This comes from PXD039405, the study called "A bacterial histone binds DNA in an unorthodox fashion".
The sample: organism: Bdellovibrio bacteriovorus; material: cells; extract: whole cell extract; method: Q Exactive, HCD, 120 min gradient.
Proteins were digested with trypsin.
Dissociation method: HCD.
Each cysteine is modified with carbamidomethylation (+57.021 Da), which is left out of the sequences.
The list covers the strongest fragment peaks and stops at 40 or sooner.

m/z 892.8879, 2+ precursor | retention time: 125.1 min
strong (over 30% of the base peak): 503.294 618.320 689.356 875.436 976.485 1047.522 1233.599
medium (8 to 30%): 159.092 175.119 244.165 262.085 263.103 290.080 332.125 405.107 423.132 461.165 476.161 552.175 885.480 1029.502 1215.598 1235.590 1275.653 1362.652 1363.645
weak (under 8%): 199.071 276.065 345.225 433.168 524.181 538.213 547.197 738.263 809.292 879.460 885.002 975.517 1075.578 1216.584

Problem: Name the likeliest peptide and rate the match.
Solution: FDCEWATWAN[Deamidated]GTAVR, probability 0.99

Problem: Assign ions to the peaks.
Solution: 175.119 -> y1; 345.225 -> y3; 503.294 -> y5; 618.320 -> y6; 689.356 -> y7; 875.436 -> y8; 976.485 -> y9; 1047.522 -> y10; 1233.599 -> y11; 1362.652 -> y12; 263.103 -> b2; 423.132 -> b3; 552.175 -> b4; 809.292 -> b6; 1029.502 -> y10-H2O; 1215.598 -> y11-H2O; 1216.584 -> y11-NH3; 524.181 -> a4; 262.085 -> int CE-CO; 276.065 -> int DC; 290.080 -> int CE; 405.107 -> int DCE; 476.161 -> int CEW; 547.197 -> int CEWA; 159.092 -> imm. W; 1363.645 -> y12 isotope